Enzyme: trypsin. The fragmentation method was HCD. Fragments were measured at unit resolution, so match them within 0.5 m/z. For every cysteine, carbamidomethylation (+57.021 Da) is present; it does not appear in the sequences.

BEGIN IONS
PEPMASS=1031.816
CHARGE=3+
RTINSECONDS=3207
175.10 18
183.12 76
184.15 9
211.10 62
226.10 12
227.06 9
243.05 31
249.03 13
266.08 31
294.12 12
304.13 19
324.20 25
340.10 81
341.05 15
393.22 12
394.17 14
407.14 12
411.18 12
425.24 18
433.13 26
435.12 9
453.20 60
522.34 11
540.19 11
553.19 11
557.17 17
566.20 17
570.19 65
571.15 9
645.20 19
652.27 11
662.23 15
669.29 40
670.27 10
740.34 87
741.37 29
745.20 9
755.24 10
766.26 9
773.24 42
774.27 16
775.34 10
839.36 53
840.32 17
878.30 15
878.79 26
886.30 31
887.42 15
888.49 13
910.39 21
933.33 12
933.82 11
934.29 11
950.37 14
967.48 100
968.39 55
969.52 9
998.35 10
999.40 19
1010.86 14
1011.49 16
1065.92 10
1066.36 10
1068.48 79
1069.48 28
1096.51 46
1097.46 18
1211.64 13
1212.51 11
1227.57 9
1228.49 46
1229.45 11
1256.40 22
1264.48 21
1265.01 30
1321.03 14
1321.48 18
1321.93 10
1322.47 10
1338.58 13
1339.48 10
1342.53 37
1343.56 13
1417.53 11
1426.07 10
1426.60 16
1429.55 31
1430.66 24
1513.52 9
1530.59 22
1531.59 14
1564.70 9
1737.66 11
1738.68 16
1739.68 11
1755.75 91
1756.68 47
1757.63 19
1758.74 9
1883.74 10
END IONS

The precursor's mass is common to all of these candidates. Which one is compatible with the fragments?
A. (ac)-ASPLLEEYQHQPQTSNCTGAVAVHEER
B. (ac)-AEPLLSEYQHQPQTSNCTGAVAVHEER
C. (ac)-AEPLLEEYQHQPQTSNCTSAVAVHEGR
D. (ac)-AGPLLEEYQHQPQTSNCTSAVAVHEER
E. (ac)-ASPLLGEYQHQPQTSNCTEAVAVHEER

B
Number of matched b and y ions: 23 for A, 28 for B, 9 for C, 9 for D and 12 for E.

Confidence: very strong, 99%
Ions assigned:
175.10 → y1
243.05 → b2
304.13 → y2
340.10 → b3
433.13 → y3
435.12 → b4-H2O
453.20 → b4
553.19 → y4-NH3
566.20 → b5
570.19 → y4
571.15 → y4 isotope
652.27 → y5-NH3
669.29 → y5
670.27 → y5 isotope
740.34 → y6
741.37 → y6 isotope
766.26 → y14++
773.24 → b13-H2O++
839.36 → y7
840.32 → y7 isotope
878.30 → y16++
910.39 → y8
933.33 → b16++ or y17-H2O++
950.37 → y9-NH3
967.48 → y9
968.39 → y9 isotope
1010.86 → y18++
1068.48 → y10
1069.48 → y10 isotope
1228.49 → y11
1229.45 → y11 isotope
1265.01 → y22++
1321.03 → y23++
1338.58 → b11
1339.48 → b11 isotope
1342.53 → y12
1343.56 → y12 isotope
1426.60 → y25++
1429.55 → y13
1430.66 → y13 isotope
1530.59 → y14
1531.59 → y14 isotope
1738.68 → y16-NH3
1739.68 → y16-NH3 isotope
1755.75 → y16
1756.68 → y16 isotope
1883.74 → y17